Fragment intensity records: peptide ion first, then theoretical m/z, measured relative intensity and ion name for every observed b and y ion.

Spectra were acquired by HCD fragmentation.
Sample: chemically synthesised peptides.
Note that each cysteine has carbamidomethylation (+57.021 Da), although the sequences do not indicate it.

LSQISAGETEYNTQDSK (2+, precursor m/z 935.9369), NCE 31
- 147.113 / 7 <y1>
- 201.123 / 18 <b2>
- 234.145 / 26 <y2>
- 329.182 / 93 <b3>
- 349.172 / 18 <y3>
- 442.266 / 16 <b4>
- 477.230 / 19 <y4>
- 529.298 / 8 <b5>
- 578.278 / 42 <y5>
- 600.335 / 3 <b6>
- 692.321 / 50 <y6>
- 855.384 / 49 <y7>
- 984.427 / 24 <y8>
- 1085.475 / 41 <y9>
- 1214.517 / 17 <y10>
- 1271.539 / 77 <y11>
- 1342.576 / 49 <y12>
- 1429.608 / 100 <y13>
- 1542.692 / 24 <y14>

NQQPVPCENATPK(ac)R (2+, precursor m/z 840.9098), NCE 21
- 175.119 / 4 <y1>
- 243.109 / 32 <b2>
- 371.167 / 61 <b3>
- 442.277 / 31 <y3>
- 468.220 / 3 <b4>
- 543.325 / 6 <y4>
- 557.769 / 7 <y9 2+>
- 567.289 / 48 <b5>
- 614.362 / 3 <y5>
- 655.830 / 13 <y11 2+>
- 719.859 / 34 <y12 2+>
- 728.405 / 4 <y6>
- 783.888 / 4 <y13 2+>
- 824.372 / 2 <b7>
- 857.448 / 2 <y7>
- 953.415 / 2 <b8>
- 1017.478 / 1 <y8>
- 1067.458 / 1 <b9>
- 1114.531 / 100 <y9>
- 1138.495 / 3 <b10>
- 1213.599 / 3 <y10>
- 1239.542 / 13 <b11>
- 1310.652 / 86 <y11>
- 1438.711 / 6 <y12>
- 1506.701 / 2 <b13>

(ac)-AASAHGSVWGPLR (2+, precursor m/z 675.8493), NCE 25
- 175.119 / 25 <y1>
- 185.092 / 13 <b2>
- 272.124 / 15 <b3>
- 343.161 / 10 <b4>
- 385.256 / 6 <y3>
- 442.277 / 29 <y4>
- 480.220 / 48 <b5>
- 504.772 / 80 <y9 2+>
- 537.242 / 16 <b6>
- 540.291 / 25 <y10 2+>
- 583.807 / 34 <y11 2+>
- 619.325 / 36 <y12 2+>
- 624.274 / 8 <b7>
- 628.357 / 32 <y5>
- 723.342 / 15 <b8>
- 727.425 / 14 <y6>
- 814.457 / 20 <y7>
- 871.478 / 100 <y8>
- 909.421 / 12 <b9>
- 966.443 / 9 <b10>
- 1008.537 / 54 <y9>
- 1079.574 / 6 <y10>

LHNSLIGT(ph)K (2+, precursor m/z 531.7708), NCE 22
- 147.113 / 15 <y1>
- 251.150 / 98 <b2>
- 365.193 / 15 <b3>
- 385.148 / 22 <y3>
- 452.225 / 7 <b4>
- 475.229 / 66 <y8 2+>
- 498.232 / 12 <y4>
- 565.309 / 10 <b5>
- 678.393 / 21 <b6>
- 698.348 / 19 <y6>
- 735.415 / 6 <b7>
- 812.391 / 100 <y7>

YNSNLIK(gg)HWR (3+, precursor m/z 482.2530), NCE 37
- 175.119 / 53 <y1>
- 249.632 / 4 <y3 2+>
- 278.114 / 13 <b2>
- 361.198 / 48 <y2>
- 370.701 / 9 <y4 2+>
- 427.243 / 6 <y5 2+>
- 483.785 / 11 <y6 2+>
- 498.257 / 72 <y3>
- 540.807 / 5 <y7 2+>
- 584.323 / 12 <y8 2+>
- 641.344 / 7 <y9 2+>
- 740.395 / 100 <y4>
- 853.479 / 49 <y5>
- 966.563 / 25 <y6>
- 1080.606 / 11 <y7>

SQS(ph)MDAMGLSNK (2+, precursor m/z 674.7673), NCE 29
- 147.113 / 22 <y1>
- 216.098 / 100 <b2>
- 261.156 / 27 <y2>
- 348.188 / 87 <y3>
- 383.096 / 19 <b3>
- 461.272 / 21 <y4>
- 518.293 / 89 <y5>
- 629.164 / 10 <b5>
- 649.334 / 60 <y6>
- 720.371 / 68 <y7>
- 835.398 / 89 <y8>
- 966.438 / 75 <y9>
- 1133.437 / 53 <y10>

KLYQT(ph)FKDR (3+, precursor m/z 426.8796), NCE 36
- 175.119 / 100 <y1>
- 209.624 / 3 <y3 2+>
- 242.186 / 9 <b2>
- 283.158 / 10 <y4 2+>
- 290.146 / 56 <y2>
- 405.250 / 12 <b3>
- 418.241 / 90 <y3>
- 533.308 / 3 <b4>
- 565.309 / 77 <y4>

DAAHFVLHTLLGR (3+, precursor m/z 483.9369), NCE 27
- 175.119 / 4 <y1>
- 187.071 / 23 <b2>
- 232.140 / 9 <y2>
- 258.108 / 6 <b3>
- 280.182 / 3 <y5 2+>
- 321.156 / 1 <b6 2+>
- 345.224 / 29 <y3>
- 348.711 / 30 <y6 2+>
- 395.167 / 19 <b4>
- 405.253 / 11 <y7 2+>
- 446.227 / 48 <b8 2+>
- 454.787 / 10 <y8 2+>
- 458.309 / 48 <y4>
- 496.751 / 29 <b9 2+>
- 528.322 / 48 <y9 2+>
- 542.236 / 13 <b5>
- 553.293 / 7 <b10 2+>
- 559.356 / 100 <y5>
- 596.851 / 50 <y10 2+>
- 609.835 / 3 <b11 2+>
- 632.370 / 34 <y11 2+>
- 638.346 / 2 <b12 2+>
- 641.304 / 24 <b6>
- 667.888 / 4 <y12 2+>
- 696.415 / 17 <y6>
- 754.388 / 45 <b7>
- 809.499 / 7 <y7>
- 891.447 / 2 <b8>
- 908.568 / 6 <y8>
- 1055.636 / 3 <y9>